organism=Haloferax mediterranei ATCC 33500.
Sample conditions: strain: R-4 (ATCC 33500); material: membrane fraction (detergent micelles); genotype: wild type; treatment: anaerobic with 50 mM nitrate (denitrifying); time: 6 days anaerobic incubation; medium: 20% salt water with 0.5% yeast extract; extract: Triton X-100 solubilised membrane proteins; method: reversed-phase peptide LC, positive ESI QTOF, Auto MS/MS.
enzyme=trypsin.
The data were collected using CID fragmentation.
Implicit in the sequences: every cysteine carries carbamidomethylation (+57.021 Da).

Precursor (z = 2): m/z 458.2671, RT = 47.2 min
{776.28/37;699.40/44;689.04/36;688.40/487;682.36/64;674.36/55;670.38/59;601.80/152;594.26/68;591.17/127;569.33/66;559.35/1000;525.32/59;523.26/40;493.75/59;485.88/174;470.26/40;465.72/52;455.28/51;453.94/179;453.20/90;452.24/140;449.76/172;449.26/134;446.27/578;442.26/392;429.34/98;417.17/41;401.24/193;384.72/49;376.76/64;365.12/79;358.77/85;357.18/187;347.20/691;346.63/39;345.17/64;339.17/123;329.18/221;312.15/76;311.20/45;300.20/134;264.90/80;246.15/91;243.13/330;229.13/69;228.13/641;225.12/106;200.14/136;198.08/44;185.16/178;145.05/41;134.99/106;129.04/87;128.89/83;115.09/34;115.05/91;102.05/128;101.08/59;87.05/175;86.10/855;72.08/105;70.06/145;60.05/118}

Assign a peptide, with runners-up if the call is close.
- GGLELVTAR [high, 99%]

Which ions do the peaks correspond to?
72.08 [imm. V] | 86.10 [imm. L/I] | 87.05 [a_2] | 102.05 [imm. E] | 115.05 [b_2] | 200.14 [a_3] | 225.12 [internal-LE-H2O] | 228.13 [b_3] | 229.13 [y_2-NH3] | 243.13 [internal-LE] | 246.15 [y_2] | 339.17 [b_4-H2O] | 347.20 [y_3] | 401.24 [y_7++] | 442.26 [a_5] | 446.27 [y_4] | 449.26 [p-H2O++] | 455.28 [internal-LELV] | 470.26 [b_5] | 559.35 [y_5] | 569.33 [b_6] | 670.38 [b_7] | 688.40 [y_6]

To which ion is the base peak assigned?
m/z 559.35 corresponds to y_5, i.e. the last 5 residues (LVTAR), charge 1+.